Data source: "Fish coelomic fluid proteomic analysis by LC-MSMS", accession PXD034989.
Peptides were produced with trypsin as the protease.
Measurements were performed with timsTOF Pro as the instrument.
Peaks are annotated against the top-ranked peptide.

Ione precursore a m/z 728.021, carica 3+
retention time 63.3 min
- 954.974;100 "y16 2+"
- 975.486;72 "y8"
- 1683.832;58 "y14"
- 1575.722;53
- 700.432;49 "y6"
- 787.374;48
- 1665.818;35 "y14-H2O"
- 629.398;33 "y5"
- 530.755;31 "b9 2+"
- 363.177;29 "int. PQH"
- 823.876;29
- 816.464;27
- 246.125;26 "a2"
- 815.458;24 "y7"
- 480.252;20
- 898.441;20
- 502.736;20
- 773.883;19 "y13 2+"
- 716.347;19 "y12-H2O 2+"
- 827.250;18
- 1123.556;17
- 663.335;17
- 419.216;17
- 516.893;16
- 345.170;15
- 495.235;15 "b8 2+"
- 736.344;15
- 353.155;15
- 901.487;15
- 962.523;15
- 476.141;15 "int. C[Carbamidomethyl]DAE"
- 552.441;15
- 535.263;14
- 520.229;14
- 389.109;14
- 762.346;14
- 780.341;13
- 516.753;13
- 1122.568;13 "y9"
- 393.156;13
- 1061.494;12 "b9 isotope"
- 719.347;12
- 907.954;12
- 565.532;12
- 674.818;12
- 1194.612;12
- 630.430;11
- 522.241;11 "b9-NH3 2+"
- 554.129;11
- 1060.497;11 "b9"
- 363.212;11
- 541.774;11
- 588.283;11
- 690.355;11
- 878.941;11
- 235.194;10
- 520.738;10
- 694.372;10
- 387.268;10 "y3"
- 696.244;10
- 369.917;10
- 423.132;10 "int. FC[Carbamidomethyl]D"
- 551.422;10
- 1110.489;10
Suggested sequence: C[Carbamidomethyl]LPQHPQQAFC[Carbamidomethyl]DAEIVIR
Assignment confidence: firm, 99%
Alternative assignments: none
Modifications: carbamidomethylation on C1 and carbamidomethylation on C11
Calculated mass: 2181.0459 Da
Share of listed intensity explained: 46%
Backbone bonds with an ion: 10 of 17
Protein match: Metalloproteinase inhibitor 2 (LOC106606432, A0A1S3S1P2)
Location: 29-46
Measured neutral mass: 2181.041 Da
Order taken from the database: C1-L2, P3-Q4, P6-Q8, E14-I15, V16-R18